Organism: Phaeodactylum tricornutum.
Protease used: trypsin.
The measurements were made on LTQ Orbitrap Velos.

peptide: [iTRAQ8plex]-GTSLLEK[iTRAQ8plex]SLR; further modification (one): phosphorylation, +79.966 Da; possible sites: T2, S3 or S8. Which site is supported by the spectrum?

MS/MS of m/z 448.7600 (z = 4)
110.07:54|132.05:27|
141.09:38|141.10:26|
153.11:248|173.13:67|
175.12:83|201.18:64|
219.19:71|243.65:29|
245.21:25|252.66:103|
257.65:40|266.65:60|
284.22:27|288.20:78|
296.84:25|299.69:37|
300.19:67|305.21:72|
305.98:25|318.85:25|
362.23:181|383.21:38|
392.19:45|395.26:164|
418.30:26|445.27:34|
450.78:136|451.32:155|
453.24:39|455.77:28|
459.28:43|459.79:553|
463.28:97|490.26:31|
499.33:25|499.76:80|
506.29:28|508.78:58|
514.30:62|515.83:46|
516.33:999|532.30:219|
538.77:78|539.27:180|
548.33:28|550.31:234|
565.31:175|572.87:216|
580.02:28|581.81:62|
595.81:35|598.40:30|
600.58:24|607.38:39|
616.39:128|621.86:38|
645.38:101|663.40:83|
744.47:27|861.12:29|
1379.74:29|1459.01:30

The modification is placed on S8, which gives [iTRAQ8plex]-GTSLLEK[iTRAQ8plex]S[Phospho]LR. Putting the modification on S8 matches b3 at 550.31, y6++ at 565.31 and b4 at 663.40; putting it on S3 does not. Take b2 at 463.28, b3 at 550.31 and y6++ at 565.31: this evidence fits S8 and not T2.

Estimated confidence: 99%
Marked peaks: 175.12 y1; 288.20 y2; 508.78 y5++; 565.31 y6++; 621.86 y7++; 362.23 b1; 463.28 b2; 550.31 b3; 663.40 b4; 395.26 y4-H3PO4++; 459.79 y5-H3PO4++; 499.76 y5-H2O++; 516.33 y6-H3PO4++; 572.87 y7-H3PO4++; 616.39 y8-H3PO4++; 445.27 b2-H2O; 532.30 b3-H2O; 645.38 b4-H2O